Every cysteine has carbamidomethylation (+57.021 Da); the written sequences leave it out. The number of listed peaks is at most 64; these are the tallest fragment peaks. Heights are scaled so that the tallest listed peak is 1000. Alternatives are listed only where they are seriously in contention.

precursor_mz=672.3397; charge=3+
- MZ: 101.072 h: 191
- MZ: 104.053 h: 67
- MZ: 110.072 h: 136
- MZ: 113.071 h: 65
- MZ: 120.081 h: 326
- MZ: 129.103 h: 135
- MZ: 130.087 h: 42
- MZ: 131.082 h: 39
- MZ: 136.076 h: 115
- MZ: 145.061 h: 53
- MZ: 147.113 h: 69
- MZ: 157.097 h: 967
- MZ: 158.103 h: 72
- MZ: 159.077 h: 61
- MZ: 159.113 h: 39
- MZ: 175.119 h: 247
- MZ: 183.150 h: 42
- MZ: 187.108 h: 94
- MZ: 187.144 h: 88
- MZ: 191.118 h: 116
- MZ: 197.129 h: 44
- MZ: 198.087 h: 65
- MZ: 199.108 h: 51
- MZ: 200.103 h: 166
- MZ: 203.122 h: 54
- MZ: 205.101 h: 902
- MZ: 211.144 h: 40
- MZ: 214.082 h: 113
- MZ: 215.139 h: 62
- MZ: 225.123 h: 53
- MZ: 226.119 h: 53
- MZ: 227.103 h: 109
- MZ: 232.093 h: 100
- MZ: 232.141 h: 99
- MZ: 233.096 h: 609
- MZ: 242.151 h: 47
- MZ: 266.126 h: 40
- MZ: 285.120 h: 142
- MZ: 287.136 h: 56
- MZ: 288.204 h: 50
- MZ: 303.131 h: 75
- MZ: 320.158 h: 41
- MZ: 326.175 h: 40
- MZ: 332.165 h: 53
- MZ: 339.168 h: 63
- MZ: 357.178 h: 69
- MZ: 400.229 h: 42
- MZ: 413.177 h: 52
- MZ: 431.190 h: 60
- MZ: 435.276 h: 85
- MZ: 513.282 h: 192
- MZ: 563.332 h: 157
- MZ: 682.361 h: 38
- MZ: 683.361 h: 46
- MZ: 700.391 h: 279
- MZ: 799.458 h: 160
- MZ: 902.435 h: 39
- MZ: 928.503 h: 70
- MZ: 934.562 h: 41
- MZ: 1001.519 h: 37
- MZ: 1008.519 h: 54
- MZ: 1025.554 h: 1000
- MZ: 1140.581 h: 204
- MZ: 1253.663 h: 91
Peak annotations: 175.119 y1, 288.204 y2, 435.276 y3, 563.332 y4, 700.391 y5, 799.458 y6, 400.229 y6++, 928.503 y7, 1025.554 y8, 513.282 y8++, 1140.581 y9, 1253.663 y10, 233.096 b2, 332.165 b3, 683.361 y5-NH3, 682.361 y11-H2O++, 205.101 a2, 131.082 int. SA-CO, 145.061 int. SG, 159.077 int. SA, 159.113 int. VS-CO, 187.108 int. VS, 199.108 int. PE-CO, 200.103 int. AQ, 214.082 int. SGS-H2O, 227.103 int. PE, 232.093 int. SGS, 242.151 int. QL, 266.126 int. HQ, 287.136 int. SAQ, 303.131 int. SGSA, 357.178 int. QLD, 101.072 Imm-Q, 104.053 Imm-M, 110.072 Imm-H, 120.081 Imm-F
Sequences that fit:
- TMVSGSAQLDPEVHQFLR (firm, 99%)
Modified residues: none | Elemental formula: C87H139N25O28S | Intensity explained: 69% | Bonds covered: 12 of 17 | Measured neutral mass: 2013.997 Da | Order taken from the database: T1-M2, S4-Q8

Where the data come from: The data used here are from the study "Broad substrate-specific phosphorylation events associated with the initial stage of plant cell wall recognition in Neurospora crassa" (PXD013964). The origin of the sample is Neurospora crassa. Experimental condition: strain: FGSC 2489; genotype: wild type; medium: Vogel's salts, pre-grown on 2% sucrose; treatment: D-galacturonic acid + L-rhamnose; dose: 1 mM each; time: 2 minute. Proteolysis was carried out with trypsin. Recorded on Q Exactive.